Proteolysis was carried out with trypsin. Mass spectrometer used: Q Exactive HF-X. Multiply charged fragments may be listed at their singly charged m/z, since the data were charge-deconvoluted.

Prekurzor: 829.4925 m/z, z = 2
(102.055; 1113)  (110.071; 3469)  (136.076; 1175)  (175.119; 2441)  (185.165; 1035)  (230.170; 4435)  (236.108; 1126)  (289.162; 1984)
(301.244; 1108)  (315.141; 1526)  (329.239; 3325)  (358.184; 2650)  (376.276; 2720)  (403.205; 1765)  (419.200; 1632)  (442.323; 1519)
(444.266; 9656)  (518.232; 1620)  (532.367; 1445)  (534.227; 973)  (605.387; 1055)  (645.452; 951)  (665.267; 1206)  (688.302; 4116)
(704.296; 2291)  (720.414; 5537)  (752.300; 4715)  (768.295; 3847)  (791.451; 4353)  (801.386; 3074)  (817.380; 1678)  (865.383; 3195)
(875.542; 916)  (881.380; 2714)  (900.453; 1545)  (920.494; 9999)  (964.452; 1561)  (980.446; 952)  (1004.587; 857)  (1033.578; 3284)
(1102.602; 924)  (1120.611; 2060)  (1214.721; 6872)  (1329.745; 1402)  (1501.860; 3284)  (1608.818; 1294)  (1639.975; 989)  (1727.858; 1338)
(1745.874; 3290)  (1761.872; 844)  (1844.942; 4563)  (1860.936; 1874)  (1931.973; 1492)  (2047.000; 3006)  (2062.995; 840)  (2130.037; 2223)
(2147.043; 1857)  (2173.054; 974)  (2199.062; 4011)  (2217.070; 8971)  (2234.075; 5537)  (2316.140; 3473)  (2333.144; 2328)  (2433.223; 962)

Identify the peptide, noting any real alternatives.
* [TMT6plex]-VDPLETELGVK[TMT6plex] (99%)

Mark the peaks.
376.28: y1
532.37: y3
645.45: y4
875.54: y6
1004.59: y7
1214.72: y9
1329.75: y10
329.24: b1
444.27: b2
301.24: a1
102.06: immonium E
230.17: cleaved tag

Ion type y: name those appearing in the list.
y1, y3, y4, y6, y7, y9 and y10.